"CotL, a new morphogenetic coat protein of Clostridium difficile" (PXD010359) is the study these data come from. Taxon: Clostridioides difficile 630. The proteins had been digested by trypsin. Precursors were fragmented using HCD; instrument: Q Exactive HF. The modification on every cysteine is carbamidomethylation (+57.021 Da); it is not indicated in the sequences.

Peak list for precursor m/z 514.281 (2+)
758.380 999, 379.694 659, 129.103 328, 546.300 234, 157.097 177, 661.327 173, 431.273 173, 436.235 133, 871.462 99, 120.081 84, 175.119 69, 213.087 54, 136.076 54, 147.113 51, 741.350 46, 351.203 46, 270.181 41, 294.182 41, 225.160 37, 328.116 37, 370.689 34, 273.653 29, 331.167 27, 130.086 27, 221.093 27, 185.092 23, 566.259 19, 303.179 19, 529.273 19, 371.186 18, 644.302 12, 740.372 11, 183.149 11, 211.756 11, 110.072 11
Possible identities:
* GVLPDDKQR 0.99
Modified residues: none | Molecular formula: C43H74N14O15 | Monoisotopic mass: 1026.5458 Da | Matched intensity: 89% | Bond coverage: 7 of 8 | Residues whose order the peaks leave open: G1-V2
Peaks accounted for:
- y6, 758.380
- y6(2+), 379.694
- a2, 129.103
- y4, 546.300
- b2, 157.097
- y5, 661.327
- y3, 431.273
- y7(2+), 436.235
- y7, 871.462
- y1, 175.119
- int(PD), 213.087
- y6-17, 741.350
- b3, 270.181
- int(PDD), 328.116
- y6-18(2+), 370.689
- y4(2+), 273.653
- y5(2+), 331.167
- int(PD-28), 185.092
- y2, 303.179
- y4-17, 529.273
- y5-17, 644.302
- y6-18, 740.372